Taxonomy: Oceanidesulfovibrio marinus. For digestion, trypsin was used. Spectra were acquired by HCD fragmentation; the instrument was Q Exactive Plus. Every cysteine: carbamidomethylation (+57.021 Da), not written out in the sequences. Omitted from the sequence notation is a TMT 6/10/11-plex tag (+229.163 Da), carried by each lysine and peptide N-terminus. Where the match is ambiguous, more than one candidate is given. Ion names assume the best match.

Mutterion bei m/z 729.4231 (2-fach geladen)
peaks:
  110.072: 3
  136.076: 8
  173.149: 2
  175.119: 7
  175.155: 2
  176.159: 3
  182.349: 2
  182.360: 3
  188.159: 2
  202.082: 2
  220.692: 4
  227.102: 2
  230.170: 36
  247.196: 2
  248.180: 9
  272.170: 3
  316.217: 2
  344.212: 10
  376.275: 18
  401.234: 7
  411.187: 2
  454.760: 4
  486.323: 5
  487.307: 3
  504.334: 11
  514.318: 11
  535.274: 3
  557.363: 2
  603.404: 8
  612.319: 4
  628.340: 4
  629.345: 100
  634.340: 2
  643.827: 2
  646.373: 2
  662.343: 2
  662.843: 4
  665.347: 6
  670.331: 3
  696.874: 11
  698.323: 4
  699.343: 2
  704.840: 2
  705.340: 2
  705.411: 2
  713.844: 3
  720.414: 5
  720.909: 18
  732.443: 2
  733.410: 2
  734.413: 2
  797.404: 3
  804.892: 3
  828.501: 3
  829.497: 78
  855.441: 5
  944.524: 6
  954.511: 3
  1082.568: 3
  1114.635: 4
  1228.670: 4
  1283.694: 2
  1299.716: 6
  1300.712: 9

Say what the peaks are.
227.102 -> internal PE, 230.170 -> tag ion, 316.217 -> a1+, 344.212 -> b1+, 376.275 -> y1+, 401.234 -> b2+, 486.323 -> a3+, 487.307 -> y2-NH3+, 504.334 -> y2+, 514.318 -> b3+, 603.404 -> y3+, 612.319 -> b4-NH3+, 629.345 -> b4+, 720.414 -> prec-H2O++, 720.909 -> prec-NH3++, 732.443 -> y4+, 829.497 -> y5+, 855.441 -> b6+, 944.524 -> y6+, 954.511 -> b7+, 1082.568 -> b8+, 1114.635 -> y8+

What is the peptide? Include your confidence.
NGLDPEVQK [near certain]

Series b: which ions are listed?
b1, b2, b3, b4, b6, b7 and b8.

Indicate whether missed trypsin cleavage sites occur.
The peptide contains none.

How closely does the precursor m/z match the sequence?
Expected m/z 729.4218; deviation +1.7 ppm.